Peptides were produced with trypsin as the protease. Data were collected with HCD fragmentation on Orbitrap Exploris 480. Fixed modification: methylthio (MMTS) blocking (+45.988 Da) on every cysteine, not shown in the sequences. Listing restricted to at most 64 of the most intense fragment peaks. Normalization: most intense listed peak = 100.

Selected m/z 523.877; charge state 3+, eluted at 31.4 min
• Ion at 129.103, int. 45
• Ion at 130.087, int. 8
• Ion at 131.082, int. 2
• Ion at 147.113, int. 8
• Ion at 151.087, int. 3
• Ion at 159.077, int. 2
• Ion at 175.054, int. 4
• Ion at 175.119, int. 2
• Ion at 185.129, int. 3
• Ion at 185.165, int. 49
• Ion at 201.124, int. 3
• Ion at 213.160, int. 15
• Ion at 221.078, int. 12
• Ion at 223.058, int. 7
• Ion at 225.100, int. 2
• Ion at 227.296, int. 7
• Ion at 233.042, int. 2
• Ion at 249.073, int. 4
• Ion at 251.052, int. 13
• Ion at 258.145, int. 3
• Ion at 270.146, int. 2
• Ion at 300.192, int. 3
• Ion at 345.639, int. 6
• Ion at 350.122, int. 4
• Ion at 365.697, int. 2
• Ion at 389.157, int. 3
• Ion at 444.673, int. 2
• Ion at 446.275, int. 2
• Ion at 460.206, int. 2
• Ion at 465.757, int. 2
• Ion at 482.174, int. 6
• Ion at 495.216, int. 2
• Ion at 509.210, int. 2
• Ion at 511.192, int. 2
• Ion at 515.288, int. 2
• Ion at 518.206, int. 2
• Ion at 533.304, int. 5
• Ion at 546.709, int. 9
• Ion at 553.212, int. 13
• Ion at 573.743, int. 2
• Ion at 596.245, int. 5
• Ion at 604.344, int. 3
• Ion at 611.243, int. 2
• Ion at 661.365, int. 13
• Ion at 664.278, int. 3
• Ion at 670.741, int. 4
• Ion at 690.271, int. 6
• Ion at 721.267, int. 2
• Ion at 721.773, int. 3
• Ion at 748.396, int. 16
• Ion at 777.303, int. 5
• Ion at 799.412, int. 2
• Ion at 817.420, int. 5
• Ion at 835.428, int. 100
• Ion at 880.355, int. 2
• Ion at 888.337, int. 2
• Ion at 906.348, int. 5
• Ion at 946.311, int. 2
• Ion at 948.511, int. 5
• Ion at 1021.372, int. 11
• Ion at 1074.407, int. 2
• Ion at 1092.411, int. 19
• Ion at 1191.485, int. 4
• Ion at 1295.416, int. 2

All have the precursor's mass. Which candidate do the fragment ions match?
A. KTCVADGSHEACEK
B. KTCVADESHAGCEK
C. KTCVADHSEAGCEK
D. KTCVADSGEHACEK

Answer: B
Matching b and y ions: 11 for A, 19 for B, 14 for C and 11 for D.

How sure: confident, 99%
Assigned peaks:
147.113 → y1
482.174 → y4
553.212 → y5
690.271 → y6
345.639 → y6²⁺
777.303 → y7
389.157 → y7²⁺
906.348 → y8
1021.372 → y9
511.192 → y9²⁺
1092.411 → y10
546.709 → y10²⁺
1191.485 → y11
596.245 → y11²⁺
670.741 → y12²⁺
721.267 → y13²⁺
664.278 → b6
880.355 → b8
509.210 → b9²⁺
129.103 → y1-H2O
130.087 → y1-NH3
258.145 → y2-H2O
888.337 → y8-H2O
444.673 → y8-H2O²⁺
1074.407 → y10-H2O
460.206 → b4-H2O
518.206 → prec-NH3³⁺
350.122 → TCV internal
721.773 → y13²⁺ isotope